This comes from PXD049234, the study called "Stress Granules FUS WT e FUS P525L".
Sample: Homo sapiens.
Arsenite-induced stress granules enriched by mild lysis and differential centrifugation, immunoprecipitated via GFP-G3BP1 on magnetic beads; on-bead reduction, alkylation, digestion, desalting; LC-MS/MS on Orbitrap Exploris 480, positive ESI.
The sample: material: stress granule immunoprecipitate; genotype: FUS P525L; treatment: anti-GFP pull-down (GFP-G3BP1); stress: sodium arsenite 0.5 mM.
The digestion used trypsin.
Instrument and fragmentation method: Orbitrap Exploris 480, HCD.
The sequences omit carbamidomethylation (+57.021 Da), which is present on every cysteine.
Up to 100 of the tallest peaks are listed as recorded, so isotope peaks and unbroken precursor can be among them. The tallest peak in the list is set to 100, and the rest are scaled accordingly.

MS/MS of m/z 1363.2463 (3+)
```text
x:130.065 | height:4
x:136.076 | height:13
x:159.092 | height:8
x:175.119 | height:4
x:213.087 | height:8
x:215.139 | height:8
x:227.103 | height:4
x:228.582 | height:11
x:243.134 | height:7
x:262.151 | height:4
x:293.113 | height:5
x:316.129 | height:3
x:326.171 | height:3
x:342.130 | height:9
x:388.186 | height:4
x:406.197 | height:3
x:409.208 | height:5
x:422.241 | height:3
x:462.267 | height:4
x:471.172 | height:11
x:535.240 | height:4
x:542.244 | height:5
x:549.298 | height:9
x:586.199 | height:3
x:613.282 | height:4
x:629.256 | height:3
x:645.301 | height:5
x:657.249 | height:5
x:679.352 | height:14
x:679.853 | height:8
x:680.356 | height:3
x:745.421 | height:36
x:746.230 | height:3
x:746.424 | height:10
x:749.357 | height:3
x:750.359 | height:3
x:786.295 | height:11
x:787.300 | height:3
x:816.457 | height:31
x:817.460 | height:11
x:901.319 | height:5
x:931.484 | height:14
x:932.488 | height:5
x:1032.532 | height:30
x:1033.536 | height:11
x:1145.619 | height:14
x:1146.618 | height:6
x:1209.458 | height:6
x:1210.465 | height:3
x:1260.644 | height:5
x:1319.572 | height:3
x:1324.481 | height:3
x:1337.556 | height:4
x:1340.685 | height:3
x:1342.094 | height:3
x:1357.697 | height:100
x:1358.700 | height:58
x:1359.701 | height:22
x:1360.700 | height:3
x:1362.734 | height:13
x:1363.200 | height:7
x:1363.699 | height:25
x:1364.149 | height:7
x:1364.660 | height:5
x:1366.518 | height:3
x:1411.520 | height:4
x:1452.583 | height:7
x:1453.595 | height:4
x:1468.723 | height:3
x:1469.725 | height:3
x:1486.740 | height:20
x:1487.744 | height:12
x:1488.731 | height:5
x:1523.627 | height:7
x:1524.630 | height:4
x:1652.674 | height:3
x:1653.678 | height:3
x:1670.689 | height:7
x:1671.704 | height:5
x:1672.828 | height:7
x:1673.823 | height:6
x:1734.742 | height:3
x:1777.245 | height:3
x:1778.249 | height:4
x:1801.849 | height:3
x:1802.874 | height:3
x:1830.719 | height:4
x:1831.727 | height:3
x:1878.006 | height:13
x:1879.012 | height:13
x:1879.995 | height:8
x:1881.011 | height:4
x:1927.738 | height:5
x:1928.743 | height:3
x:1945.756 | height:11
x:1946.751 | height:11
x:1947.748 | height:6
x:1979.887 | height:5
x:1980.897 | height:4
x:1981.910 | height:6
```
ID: ELYESN(+0.98)GSNRGEDAFCDPEDEWEPDITDAPVSSLSR
Assignment confidence: leaning, 80%
Next best: ELYESNGSN(+0.98)RGEDAFCDPEDEWEPDITDAPVSSLSR, doubtful, 15%
The site of the modification is ambiguous.
From protein: Kinesin-like protein KIF14 (KIF14, Q15058)
Location: 1152-1187
Peak identities, assuming the first: 136.076 is imm. Y | 159.092 is imm. W | 175.119 is y(1) | 213.087 is internal-DP | 215.139 is a(2) | 227.103 is internal-PE | 243.134 is b(2) | 262.151 is y(2) | 293.113 is internal-YE | 316.129 is internal-EW | 326.171 is internal-PDI | 342.130 is internal-DPE | 388.186 is b(3)-H2O | 406.197 is b(3) | 462.267 is y(4) | 471.172 is internal-PEDE | 535.240 is b(4) | 542.244 is internal-PDITD | 549.298 is y(5) | 613.282 is internal-PDITDA | 657.249 is internal-PEDEW | 679.352 is y(13)²⁺ | 679.853 is y(13)²⁺ M+1 | 680.356 is y(13)²⁺ M+2 | 745.421 is y(7) | 746.424 is y(7) M+1 | 786.295 is internal-PEDEWE | 787.300 is internal-PEDEWE M+1 | 816.457 is y(8) | 817.460 is y(8) M+1 | 931.484 is y(9) | 932.488 is y(9) M+1 | 1032.532 is y(10) | 1033.536 is y(10) M+1 | 1145.619 is y(11) | 1146.618 is y(11) M+1 | 1260.644 is y(12) | 1337.556 is b(12) | 1357.697 is y(13) | 1358.700 is y(13) M+1 | 1359.701 is y(13) M+2 | 1360.700 is y(13) M+3 | 1452.583 is b(13) | 1453.595 is b(13) M+1 | 1468.723 is y(14)-H2O | 1469.725 is y(14)-H2O M+1 | 1486.740 is y(14) | 1487.744 is y(14) M+1 | 1523.627 is b(14) | 1524.630 is b(14) M+1 | 1652.674 is b(15)-H2O | 1653.678 is b(15)-H2O M+1 | 1670.689 is b(15) | 1671.704 is b(15) M+1 | 1672.828 is y(15) | 1673.823 is y(15) M+1 | 1777.245 is y(32)²⁺ | 1801.849 is y(16) | 1830.719 is b(16) | 1831.727 is b(16) M+1 | 1927.738 is b(17)-H2O | 1928.743 is b(17)-H2O M+1 | 1945.756 is b(17) | 1946.751 is b(17) M+1 | 1947.748 is b(17) M+2